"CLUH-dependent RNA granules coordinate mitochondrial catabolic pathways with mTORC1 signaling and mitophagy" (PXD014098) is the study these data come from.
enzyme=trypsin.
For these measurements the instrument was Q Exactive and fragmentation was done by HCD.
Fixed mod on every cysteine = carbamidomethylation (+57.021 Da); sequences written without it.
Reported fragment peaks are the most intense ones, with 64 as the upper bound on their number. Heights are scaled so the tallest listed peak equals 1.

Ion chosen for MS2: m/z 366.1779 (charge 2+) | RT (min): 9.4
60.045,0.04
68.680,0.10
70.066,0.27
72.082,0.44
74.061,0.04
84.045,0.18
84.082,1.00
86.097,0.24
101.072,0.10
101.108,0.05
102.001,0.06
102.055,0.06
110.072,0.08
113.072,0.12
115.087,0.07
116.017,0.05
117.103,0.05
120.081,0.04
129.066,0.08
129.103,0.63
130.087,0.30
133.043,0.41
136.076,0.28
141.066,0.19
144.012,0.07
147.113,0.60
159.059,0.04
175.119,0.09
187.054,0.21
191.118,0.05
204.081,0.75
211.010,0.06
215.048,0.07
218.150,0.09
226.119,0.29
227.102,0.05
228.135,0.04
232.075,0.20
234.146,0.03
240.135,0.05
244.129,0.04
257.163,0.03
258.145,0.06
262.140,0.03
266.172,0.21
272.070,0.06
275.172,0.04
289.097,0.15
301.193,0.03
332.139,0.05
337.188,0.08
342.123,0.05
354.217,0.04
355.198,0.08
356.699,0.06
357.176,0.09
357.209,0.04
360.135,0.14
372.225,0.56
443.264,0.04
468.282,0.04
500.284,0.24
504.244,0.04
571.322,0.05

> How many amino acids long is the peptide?
A total of 7 residues.

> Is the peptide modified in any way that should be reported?
Negative.

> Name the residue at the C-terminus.
Lysine, K.

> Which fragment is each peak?
84.08  imm. K-17
204.08  a2
129.10  y1-18
147.11  y1
372.23  y3
133.04  a1
130.09  y1-17
226.12  int(PQ)
70.07  imm. P
500.28  y5
232.08  b2
84.05  imm. Q-17
289.10  b3
360.14  b4
101.07  imm. Q
357.18  precursor-18^2
355.20  y3-17
129.07  int(AG)
258.15  y2-17
342.12  b4-18
571.32  y6
332.14  a4
101.11  imm. K
275.17  y2
443.26  y4
354.22  y3-18
257.16  y2-18

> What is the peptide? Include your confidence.
CAGAPQK
How sure: 99%